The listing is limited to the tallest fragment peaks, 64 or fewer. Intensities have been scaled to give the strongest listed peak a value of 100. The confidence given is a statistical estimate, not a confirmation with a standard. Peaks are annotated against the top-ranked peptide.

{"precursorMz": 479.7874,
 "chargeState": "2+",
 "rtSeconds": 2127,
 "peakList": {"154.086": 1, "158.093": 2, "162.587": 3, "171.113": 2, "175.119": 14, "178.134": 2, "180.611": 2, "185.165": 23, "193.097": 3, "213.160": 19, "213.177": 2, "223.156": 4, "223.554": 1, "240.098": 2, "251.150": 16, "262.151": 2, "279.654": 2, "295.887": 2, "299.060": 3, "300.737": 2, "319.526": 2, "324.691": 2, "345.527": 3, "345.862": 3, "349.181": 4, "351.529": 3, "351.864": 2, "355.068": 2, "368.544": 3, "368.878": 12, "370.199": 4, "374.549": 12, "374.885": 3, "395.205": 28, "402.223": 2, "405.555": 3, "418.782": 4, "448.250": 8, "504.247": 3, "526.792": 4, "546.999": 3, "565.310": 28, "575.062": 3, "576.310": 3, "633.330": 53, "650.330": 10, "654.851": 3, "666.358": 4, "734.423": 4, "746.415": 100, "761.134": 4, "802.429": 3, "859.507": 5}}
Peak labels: 746.415 -> y7, 633.330 -> y6, 185.165 -> a2, 213.160 -> b2, 175.119 -> y1, 448.250 -> y4, 859.507 -> y8, 349.181 -> y3, 576.310 -> y5, 158.093 -> y1-NH3, 279.654 -> y5-H2O++, 171.113 -> internal-LG, 262.151 -> y2
Possible sequences:
#1 VLLGQVSSR - very high, 99%
Elemental formula: C41H75N13O13 | Bonds covered: 8 of 8 | Measured neutral mass: 957.560 Da | Order taken from the database: none

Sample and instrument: The biological material was derived from Carassius carassius. Sample conditions: material: brain; extract: phosphopeptides (TiO2 enrichment). Protease for the digest: trypsin. Note that the instrument was Q Exactive.